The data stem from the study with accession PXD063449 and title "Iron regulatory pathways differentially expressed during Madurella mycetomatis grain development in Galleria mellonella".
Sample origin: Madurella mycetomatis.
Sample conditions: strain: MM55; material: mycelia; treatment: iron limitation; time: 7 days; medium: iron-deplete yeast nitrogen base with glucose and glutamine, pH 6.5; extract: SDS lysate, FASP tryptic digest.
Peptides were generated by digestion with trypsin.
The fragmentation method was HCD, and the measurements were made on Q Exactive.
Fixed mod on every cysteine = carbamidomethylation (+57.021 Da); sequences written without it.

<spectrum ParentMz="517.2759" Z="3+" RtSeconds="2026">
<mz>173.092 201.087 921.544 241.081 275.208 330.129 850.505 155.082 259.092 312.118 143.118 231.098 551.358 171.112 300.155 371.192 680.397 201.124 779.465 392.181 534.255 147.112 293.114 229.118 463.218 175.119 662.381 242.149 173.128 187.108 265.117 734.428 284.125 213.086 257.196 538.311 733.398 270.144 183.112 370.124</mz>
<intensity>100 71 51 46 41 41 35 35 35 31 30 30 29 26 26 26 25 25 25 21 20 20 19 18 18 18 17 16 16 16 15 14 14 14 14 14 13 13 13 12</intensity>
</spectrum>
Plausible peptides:
#1 AEEEAVAAVEYIKK | 99%
Modifications: none
Calculated monoisotopic mass: 1548.8035 Da
Mass error: +1.5 ppm
Backbone bonds with an ion: 9 of 13
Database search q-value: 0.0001
From protein: Dihydrolipoyl dehydrogenase (MMYC01_204952, A0A175W4E2)
Location: 355-368
Protein's organism: Madurella mycetomatis
Order taken from the database: A1-E2, E4-V6, Y11-I12
Interpreted peaks:
147.112,y1
275.208,y2
551.358,y4
680.397,y5
779.465,y6
850.505,y7
921.544,y8
201.087,b2
330.129,b3
257.196,y2-H2O
662.381,y5-H2O
312.118,b3-H2O
173.092,a2
143.118,internal AV-CO
171.112,internal AV
201.124,internal VE-CO
229.118,internal VE
231.098,internal EE-CO
241.081,internal EE-H2O
242.149,internal AVA
259.092,internal EE
265.117,internal EY-CO
293.114,internal EY
300.155,internal EAV
371.192,internal EAVA
392.181,internal VEY
463.218,internal AVEY